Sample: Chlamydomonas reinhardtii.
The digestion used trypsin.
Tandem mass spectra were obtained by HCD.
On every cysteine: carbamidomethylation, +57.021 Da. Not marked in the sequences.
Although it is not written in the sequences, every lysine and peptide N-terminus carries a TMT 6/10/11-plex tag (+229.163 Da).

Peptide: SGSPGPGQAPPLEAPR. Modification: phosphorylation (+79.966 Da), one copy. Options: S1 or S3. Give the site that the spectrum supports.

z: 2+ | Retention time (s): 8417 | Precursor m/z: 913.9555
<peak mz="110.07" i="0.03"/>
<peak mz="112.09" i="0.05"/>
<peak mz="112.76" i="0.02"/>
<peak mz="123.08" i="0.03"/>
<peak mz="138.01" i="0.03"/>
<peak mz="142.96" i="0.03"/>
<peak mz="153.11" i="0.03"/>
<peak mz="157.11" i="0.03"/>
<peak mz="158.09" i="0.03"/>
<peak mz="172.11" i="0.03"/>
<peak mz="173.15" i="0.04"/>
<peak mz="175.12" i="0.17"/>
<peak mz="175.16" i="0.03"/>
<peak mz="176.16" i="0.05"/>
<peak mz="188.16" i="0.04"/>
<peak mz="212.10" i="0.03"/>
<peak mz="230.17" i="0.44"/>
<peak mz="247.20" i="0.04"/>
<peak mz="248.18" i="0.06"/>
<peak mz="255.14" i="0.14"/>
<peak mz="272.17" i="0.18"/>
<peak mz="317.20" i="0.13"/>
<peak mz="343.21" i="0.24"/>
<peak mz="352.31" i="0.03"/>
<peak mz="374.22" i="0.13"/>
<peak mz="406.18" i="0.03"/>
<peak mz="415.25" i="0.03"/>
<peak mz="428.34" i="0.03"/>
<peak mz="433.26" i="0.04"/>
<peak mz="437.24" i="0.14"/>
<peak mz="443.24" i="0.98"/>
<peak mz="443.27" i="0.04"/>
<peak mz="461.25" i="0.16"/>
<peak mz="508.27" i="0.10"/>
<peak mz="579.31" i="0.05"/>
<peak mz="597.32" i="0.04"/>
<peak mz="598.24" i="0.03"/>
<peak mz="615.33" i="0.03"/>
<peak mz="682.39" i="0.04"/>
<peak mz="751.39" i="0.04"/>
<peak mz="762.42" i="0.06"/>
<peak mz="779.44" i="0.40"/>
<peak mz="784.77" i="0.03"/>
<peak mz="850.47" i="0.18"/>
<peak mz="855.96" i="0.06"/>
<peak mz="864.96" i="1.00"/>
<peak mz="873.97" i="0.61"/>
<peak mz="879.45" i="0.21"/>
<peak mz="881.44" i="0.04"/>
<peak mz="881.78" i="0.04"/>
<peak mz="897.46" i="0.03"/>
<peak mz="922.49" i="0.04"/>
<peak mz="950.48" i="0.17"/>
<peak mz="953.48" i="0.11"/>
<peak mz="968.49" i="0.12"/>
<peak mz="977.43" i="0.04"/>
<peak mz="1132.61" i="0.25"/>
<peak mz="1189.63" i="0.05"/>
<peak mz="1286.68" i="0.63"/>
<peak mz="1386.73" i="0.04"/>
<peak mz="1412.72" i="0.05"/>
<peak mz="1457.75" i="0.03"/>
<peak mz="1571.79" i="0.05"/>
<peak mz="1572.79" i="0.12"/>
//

Agreement with b1 at 317.20 and b2 at 374.22 is found for S3 but not for S1. S3 is the site: SGS[+79.9663]PGPGQAPPLEAPR.

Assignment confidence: secure
Fragment matches: 112.09 -> imm R-NH3, 157.11 -> y1-H2O, 158.09 -> y1-NH3, 175.12 -> y1, 212.10 -> internal GPG, 230.17 -> intact tag, 255.14 -> y2-NH3, 272.17 -> y2, 317.20 -> b1, 343.21 -> y3, 374.22 -> b2, 437.24 -> internal PPLE, 443.24 -> b3-H3PO4, 508.27 -> internal PPLEA, 597.32 -> b5-H3PO4, 682.39 -> y6, 751.39 -> b7-H3PO4, 762.42 -> y7-NH3, 779.44 -> y7, 850.47 -> y8, 864.96 -> parent-H3PO4++, 879.45 -> b8-H3PO4, 950.48 -> b9-H3PO4, 977.43 -> b8, 1132.61 -> y11, 1189.63 -> y12, 1286.68 -> y13, 1412.72 -> y15-H3PO4, 1457.75 -> b14-H3PO4